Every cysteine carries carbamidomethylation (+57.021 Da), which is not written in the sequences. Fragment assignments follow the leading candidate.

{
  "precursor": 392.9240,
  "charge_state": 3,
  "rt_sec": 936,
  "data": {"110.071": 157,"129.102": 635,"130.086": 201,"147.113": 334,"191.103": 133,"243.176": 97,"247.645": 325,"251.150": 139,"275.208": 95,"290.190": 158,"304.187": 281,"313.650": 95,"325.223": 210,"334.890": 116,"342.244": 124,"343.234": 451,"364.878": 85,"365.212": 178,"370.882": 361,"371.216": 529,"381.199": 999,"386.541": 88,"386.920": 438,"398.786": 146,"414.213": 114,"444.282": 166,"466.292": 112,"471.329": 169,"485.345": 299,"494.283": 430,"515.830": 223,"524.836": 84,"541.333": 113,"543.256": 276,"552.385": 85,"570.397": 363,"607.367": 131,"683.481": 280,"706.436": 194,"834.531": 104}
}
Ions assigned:
Imm-H 110.07
y1-H2O 129.10
y1-NH3 130.09
y1 147.11
b3 2+ 191.10
b4 2+ 247.65
HL internal 251.15
b5 2+ 304.19
y3-H2O 325.22
y6 2+ 342.24
y3 343.23
b3 381.20
precursor-H2O 3+ 386.92
y7 2+ 398.79
b8 2+ 466.29
y4 471.33
b4 494.28
b9 2+ 515.83
y5 570.40
b5 607.37
y6 683.48
b6 706.44
b7 834.53
Proposed peptide: RSHLLVKPVK (confidence 99%)
Mods: none; Molecular formula: C54H97N17O12; Precursor error: -0.1 ppm; Backbone bonds with an ion: 7 of 9; Stretches of unproven order: R1-H3

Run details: Sample details: run type: standard. Fragmentation mode: HCD. The sample consists of synthetic peptides.